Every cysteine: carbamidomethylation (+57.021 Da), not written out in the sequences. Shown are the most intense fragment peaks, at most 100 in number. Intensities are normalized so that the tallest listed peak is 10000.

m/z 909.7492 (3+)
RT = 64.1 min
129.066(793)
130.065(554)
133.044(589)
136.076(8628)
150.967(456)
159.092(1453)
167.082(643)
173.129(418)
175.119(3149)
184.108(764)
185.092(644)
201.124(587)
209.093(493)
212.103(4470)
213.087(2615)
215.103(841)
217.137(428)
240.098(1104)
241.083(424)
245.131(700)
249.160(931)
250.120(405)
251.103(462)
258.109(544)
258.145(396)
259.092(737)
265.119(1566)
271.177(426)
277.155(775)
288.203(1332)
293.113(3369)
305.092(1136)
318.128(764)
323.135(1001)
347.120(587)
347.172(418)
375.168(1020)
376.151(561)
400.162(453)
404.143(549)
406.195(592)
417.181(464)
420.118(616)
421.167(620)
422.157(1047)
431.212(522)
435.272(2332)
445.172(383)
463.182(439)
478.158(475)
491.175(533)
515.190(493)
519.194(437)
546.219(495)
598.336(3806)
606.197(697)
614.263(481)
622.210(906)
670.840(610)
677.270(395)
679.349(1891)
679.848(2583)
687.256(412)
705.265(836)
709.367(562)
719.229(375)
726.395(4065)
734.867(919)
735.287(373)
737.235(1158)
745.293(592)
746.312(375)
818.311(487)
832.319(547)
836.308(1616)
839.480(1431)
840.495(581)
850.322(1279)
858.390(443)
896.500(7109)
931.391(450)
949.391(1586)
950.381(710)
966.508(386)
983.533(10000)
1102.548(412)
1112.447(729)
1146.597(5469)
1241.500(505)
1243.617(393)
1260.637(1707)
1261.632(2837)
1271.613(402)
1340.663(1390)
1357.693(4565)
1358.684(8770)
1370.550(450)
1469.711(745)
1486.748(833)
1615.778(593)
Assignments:
* 175.119 = y1
* 288.203 = y2
* 435.272 = y3
* 598.336 = y4
* 726.395 = y5
* 839.480 = y6
* 896.500 = y7
* 983.533 = y8
* 1146.597 = y9
* 1260.637 = y10
* 1357.693 = y11
* 679.349 = y11++
* 1486.748 = y12
* 1615.778 = y13
* 215.103 = b2
* 705.265 = b6
* 836.308 = b7
* 949.391 = b8
* 1112.447 = b9
* 1241.500 = b10
* 1370.550 = b11
* 271.177 = y2-NH3
* 709.367 = y5-NH3
* 966.508 = y8-NH3
* 1243.617 = y10-NH3
* 1340.663 = y11-NH3
* 670.840 = y11-NH3++
* 1469.711 = y12-NH3
* 734.867 = y12-H2O++
* 687.256 = b6-H2O
* 931.391 = b8-H2O
* 677.270 = a6
* 184.108 = internal PN-CO
* 212.103 = internal PN
* 217.137 = internal ML-CO
* 241.083 = internal EQ(+0.98)-H2O
* 245.131 = internal ML
* 249.160 = internal LY-CO
* 251.103 = internal YS
* 258.145 = internal SGL
* 259.092 = internal EQ(+0.98)
* 265.119 = internal YE-CO
* 277.155 = internal LY
* 293.113 = internal YE
* 305.092 = internal SGC
* 318.128 = internal WM
* 347.120 = internal CW
* 375.168 = internal PNY
* 404.143 = internal YEQ(+0.98)-H2O
* 406.195 = internal LYE
* 420.118 = internal DSGC
* 422.157 = internal YEQ(+0.98)
* 431.212 = internal WML
* 478.158 = internal CWM
* 491.175 = internal SGCW
* 133.044 = immonium C(cam)
* 136.076 = immonium Y
* 159.092 = immonium W
* 679.848 = y11++ isotope
Top hit: VDSGCWMLYEQ(+0.98)PNYSGLQYFLR [strong]
PTMs: deamidation on Q11
Formula: C124H175N29O37S2
Intensity explained: 73%
Bonds covered: 17 of 21
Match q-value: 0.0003
Protein's organism: Homo sapiens

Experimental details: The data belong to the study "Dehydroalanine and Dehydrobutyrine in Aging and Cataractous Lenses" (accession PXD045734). Taxonomy: Homo sapiens. Conditions of this sample: material: lens fiber cells; extract: urea-insoluble fraction; lens region: inner nucleus. Cleavage enzyme: trypsin. The measurements used Q Exactive as the mass spectrometer and HCD for fragmentation.